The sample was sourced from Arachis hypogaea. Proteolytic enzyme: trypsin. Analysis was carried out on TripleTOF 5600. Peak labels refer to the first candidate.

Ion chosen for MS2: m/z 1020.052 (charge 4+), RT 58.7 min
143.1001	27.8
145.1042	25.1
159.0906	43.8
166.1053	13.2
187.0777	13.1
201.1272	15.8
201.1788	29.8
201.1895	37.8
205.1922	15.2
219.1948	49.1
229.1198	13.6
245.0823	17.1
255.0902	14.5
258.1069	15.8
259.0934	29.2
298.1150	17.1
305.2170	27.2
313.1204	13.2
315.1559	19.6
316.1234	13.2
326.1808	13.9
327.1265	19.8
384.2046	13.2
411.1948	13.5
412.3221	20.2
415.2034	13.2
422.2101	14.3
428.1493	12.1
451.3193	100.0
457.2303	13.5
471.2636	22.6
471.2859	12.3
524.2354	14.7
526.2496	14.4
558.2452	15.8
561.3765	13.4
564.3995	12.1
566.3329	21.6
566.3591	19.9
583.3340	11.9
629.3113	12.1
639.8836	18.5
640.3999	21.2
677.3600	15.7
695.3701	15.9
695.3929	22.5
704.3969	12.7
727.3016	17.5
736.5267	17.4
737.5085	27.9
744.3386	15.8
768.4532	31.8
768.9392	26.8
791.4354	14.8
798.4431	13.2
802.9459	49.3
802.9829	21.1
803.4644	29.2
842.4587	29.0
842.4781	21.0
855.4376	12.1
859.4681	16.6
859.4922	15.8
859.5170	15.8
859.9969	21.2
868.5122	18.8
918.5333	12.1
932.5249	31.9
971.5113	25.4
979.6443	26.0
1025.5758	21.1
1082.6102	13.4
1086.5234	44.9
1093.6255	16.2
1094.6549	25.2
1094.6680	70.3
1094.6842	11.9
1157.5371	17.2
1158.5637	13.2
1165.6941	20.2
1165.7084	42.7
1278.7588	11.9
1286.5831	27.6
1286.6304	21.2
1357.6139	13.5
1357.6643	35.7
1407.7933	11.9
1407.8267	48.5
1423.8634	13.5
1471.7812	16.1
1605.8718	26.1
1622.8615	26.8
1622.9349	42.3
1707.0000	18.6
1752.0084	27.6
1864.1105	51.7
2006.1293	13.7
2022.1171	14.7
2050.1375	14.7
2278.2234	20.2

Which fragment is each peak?
451.3193 (y1 +K(itraq8)); 695.3929 (y3 +ED); 842.4587 (y4 +F); 971.5113 (y5 +E); 1086.5234 (y6 +D); 1286.5831 (y8 +EA); 1357.6643 (y9 +A); 737.5085 (b1 +(itraq8)-K(itraq8)); 979.6443 (b3 +IE); 1094.6680 (b4 +D); 1165.7084 (b5 +A); 1407.8267 (b7 +IE); 768.4532 (b8++ +Q); 1622.9349 (b9 +S); 868.5122 (b10++ +I); 932.5249 (b11++ +Q); 2050.1375 (b12 +W); 1025.5758 (b12++); 2278.2234 (b14 +LD); 1605.8718 (b9-NH3); 802.9459 (b9-H2O++); 803.4644 (b9-NH3++); 859.4922 (b10-H2O++); 859.9969 (b10-NH3++); 159.0906 (imm W)

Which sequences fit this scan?
(itraq8)-K(itraq8)IEDAIEQSIQWLDSNQLAEADEFEDK(itraq8)
Chance of being right: 99%

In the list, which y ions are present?
y1, y3, y4, y5, y6, y8 and y9.

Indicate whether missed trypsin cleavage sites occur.
1, on the C-terminal side of K1.